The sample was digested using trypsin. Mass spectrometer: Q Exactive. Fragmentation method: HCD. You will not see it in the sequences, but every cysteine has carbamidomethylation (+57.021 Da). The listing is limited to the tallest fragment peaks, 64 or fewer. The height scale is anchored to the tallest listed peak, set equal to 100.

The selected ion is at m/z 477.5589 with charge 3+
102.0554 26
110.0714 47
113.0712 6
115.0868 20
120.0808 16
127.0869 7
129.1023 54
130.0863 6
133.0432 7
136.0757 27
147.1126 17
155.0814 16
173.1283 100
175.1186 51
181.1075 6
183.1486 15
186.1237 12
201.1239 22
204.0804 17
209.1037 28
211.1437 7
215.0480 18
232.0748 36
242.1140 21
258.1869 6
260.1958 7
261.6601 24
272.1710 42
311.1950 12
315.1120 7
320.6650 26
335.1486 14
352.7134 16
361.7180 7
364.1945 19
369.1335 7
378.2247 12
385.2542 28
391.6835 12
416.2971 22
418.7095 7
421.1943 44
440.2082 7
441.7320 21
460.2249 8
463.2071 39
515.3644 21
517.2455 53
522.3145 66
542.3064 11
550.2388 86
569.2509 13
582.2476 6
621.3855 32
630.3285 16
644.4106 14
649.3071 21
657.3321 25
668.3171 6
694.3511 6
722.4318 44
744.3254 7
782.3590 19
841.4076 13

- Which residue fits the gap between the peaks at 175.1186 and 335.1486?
  The observed gap, 160.0300, agrees with the residue mass of cysteine (C) with carbamidomethylation, 160.0306.

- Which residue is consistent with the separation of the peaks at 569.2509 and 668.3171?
  The distance between the peaks is 99.0662, which fits the residue mass of valine (V), 99.0684.

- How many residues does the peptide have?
  It contains 12 residues.

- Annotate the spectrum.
  175.12 [y1 +R] | 335.15 [y2 +C] | 463.21 [y3 +Q] | 550.24 [y4 +S] | 649.31 [y5 +V] | 201.12 [b2 +SL] | 569.25 [b5 +AHC] | 668.32 [b6 +V] | 782.36 [b7 +N] | 391.68 [b7 2+] | 173.13 [a2] | 369.13 [internal-AHC] | 110.07 [imm H] | 133.04 [imm C(cam)]

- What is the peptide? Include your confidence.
  - SLAHCVNVSQCR, 0.99
Apparently also in the isolation window: ACTVHLPR [z=2] - 232.07 [b2] | 272.17 [y2] | 385.25 [y3] | 522.31 [y4] | 621.39 [y5] | 722.43 [y6]